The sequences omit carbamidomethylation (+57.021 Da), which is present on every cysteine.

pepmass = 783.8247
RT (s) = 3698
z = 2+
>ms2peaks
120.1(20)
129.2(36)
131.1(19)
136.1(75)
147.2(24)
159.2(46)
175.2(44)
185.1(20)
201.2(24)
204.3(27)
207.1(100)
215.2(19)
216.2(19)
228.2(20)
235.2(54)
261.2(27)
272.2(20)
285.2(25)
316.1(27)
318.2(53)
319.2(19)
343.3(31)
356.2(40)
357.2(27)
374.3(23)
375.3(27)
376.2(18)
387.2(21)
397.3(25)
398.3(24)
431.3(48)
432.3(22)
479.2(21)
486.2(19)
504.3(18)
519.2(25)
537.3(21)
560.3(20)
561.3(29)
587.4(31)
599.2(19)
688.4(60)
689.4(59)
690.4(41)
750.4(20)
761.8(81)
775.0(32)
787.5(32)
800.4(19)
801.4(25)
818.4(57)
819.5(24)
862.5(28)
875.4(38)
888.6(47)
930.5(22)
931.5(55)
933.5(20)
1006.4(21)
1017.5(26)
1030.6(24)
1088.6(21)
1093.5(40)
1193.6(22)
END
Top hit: AGVDMSMADEYYSK
Probability: 99%
PTMs: none
Share of listed intensity explained: 19%
Bonds covered: 8 of 13
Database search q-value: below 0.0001
Precursor neutral mass: 1565.635 Da
Residues whose order the peaks leave open: A1-V3, A8-E10, Y12-S13
Annotation:
147.2 → y1
397.3 → y3
560.3 → y4
875.4 → y7
1006.4 → y8
1093.5 → y9
228.2 → b3
343.3 → b4
561.3 → b6
129.2 → b2 or y1-18
775.0 → precursor-18(2+)
136.1 → imm. Y

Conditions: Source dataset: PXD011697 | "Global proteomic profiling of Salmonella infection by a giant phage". Enzymatic digestion was performed using trypsin. The instrument was Orbitrap Fusion Lumos. Fragment tolerance: 0.5 m/z.